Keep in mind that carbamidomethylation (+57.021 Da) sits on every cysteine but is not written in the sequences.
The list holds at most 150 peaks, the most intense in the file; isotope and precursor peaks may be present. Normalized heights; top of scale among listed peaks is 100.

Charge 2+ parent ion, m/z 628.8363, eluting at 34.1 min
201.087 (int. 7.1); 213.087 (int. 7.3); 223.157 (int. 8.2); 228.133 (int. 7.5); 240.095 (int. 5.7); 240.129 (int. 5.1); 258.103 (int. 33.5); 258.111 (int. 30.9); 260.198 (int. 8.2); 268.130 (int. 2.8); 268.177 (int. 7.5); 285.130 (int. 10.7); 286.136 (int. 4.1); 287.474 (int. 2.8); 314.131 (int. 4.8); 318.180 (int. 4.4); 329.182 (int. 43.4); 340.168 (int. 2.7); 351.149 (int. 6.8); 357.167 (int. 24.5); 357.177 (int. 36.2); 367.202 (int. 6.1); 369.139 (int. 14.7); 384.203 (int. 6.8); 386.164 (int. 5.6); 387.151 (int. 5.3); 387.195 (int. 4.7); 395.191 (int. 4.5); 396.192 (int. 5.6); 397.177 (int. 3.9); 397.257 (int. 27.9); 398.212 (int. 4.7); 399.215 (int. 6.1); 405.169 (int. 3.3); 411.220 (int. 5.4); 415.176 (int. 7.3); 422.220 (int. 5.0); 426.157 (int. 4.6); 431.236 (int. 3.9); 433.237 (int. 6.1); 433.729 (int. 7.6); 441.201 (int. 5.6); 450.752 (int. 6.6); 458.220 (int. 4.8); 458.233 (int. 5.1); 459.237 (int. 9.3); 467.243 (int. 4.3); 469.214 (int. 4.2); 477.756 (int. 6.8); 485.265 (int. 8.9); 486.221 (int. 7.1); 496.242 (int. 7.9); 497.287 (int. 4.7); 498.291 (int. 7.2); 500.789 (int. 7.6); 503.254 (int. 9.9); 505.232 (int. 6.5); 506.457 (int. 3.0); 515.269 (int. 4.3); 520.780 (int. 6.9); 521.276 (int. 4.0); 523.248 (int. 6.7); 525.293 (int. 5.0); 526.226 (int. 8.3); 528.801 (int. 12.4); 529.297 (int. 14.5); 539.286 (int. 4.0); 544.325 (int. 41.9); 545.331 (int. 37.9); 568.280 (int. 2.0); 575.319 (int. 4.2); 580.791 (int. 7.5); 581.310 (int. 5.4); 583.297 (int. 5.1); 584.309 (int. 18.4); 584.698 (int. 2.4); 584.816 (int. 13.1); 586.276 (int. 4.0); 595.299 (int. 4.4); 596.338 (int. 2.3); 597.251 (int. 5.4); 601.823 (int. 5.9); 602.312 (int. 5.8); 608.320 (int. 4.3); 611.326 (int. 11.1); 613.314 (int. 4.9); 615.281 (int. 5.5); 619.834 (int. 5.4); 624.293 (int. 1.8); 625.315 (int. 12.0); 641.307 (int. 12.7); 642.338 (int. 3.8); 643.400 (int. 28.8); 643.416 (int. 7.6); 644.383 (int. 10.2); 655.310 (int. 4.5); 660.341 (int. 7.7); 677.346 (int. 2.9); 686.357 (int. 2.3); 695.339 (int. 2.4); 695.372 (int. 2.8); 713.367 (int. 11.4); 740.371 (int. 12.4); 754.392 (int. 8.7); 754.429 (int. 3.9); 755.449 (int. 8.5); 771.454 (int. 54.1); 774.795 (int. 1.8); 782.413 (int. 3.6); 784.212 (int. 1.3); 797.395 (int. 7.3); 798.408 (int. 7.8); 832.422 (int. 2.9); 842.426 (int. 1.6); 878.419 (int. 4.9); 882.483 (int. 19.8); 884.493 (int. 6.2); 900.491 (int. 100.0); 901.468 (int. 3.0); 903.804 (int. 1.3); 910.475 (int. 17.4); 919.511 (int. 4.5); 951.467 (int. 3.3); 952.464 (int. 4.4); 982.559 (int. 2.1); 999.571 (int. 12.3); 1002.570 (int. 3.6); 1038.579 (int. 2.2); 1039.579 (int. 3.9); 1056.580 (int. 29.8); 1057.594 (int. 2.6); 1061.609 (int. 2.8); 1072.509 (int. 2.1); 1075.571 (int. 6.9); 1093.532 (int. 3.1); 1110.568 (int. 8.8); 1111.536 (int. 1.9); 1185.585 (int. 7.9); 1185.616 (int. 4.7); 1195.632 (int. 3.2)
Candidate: AEGVEQVFHLK, probability 99%
Formula: C57H89N15O17; Share of listed intensity explained: 44%; Bond coverage: 10 of 10; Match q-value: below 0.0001; Taxon: Caulobacter vibrioides
Peak assignments:
| m/z | ion |
|---|---|
| 201.09 | b2 |
| 228.13 | internal QV |
| 240.10 | b3-H2O |
| 258.11 | b3 |
| 260.20 | y2 |
| 329.18 | a4 |
| 357.18 | b4 |
| 384.20 | internal VFH |
| 397.26 | y3 |
| 450.75 | y7²⁺ |
| 486.22 | b5 |
| 497.29 | internal VFHL |
| 528.80 | y9²⁺ |
| 544.33 | y4 |
| 584.31 | y10-H2O²⁺ |
| 584.82 | y10-H2O²⁺ 13C |
| 597.25 | b6-NH3 |
| 619.83 | parent-H2O²⁺ |
| 643.40 | y5 |
| 695.34 | b7-H2O |
| 754.43 | y6-NH3 |
| 771.45 | y6 |
| 882.48 | y7-H2O |
| 900.49 | y7 |
| 999.57 | y8 |
| 1038.58 | y9-H2O |
| 1039.58 | y9-NH3 |
| 1056.58 | y9 |
| 1093.53 | b10-NH3 |
| 1110.57 | b10 |
| 1185.62 | y10 |

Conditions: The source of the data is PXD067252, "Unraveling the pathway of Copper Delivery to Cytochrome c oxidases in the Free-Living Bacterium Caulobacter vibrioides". Biological source: Caulobacter vibrioides NA1000. Proteins were proteolysed with trypsin. Instrument of acquisition: timsTOF Pro.